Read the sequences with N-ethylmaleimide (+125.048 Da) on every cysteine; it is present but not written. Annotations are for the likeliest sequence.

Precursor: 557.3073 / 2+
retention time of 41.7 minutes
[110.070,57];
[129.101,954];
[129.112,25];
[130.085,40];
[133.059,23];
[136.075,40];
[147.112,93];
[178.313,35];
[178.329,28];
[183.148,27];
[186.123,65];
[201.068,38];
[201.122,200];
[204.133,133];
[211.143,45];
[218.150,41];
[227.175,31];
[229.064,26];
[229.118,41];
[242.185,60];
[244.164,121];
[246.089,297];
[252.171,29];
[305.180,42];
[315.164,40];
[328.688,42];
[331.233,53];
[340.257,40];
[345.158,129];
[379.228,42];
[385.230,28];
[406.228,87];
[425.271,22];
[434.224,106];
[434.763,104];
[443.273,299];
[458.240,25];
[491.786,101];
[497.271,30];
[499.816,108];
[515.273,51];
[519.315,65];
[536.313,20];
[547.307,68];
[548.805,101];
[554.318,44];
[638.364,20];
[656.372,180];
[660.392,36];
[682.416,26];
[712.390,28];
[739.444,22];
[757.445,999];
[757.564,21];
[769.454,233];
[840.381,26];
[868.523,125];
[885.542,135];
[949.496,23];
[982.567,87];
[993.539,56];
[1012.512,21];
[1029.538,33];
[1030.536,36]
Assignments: 147.112 -> y1 +K; 305.180 -> y3 +GT; 406.228 -> y4 +T; 519.315 -> y5 +I; 656.372 -> y6 +H; 328.688 -> y6++; 769.454 -> y7 +L; 385.230 -> y7++; 868.523 -> y8 +V; 434.763 -> y8++; 982.567 -> y9 +N; 491.786 -> y9++; 246.089 -> b2 +MN; 345.158 -> b3 +V; 458.240 -> b4 +L; 129.101 -> y1-H2O; 130.085 -> y1-NH3; 638.364 -> y6-H2O; 229.064 -> b2-NH3; 949.496 -> b9-H2O; 110.070 -> immonium H
ID: MNVLHITGTK [0.98]
Chemical formula: C48H84N14O14S | Theoretical neutral mass: 1112.6012 Da | Error: -1.0 ppm | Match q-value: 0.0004 | Measured neutral mass: 1112.600 Da
Another precursor seems to contribute: DIKPLITEGK [z=2] - 204.133 -> y2; 229.118 -> b2; 434.224 -> y4; 547.307 -> y5; 660.392 -> y6; 757.445 -> y7; 885.542 -> y8

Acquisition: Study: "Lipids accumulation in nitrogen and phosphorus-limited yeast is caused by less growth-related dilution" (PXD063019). Species listed for the study: Yarrowia lipolytica and Rhodotorula toruloides. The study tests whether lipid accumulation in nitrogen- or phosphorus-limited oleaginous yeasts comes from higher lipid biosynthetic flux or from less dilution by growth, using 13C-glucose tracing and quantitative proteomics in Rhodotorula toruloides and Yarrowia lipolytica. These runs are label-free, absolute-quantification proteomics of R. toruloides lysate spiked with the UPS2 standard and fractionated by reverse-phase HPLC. Conditions of this sample: strain: IFO0880; material: cells; method: label-free data-dependent acquisition, Orbitrap Fusion Lumos. Protein cleavage by trypsin. Peptide fragmentation: HCD.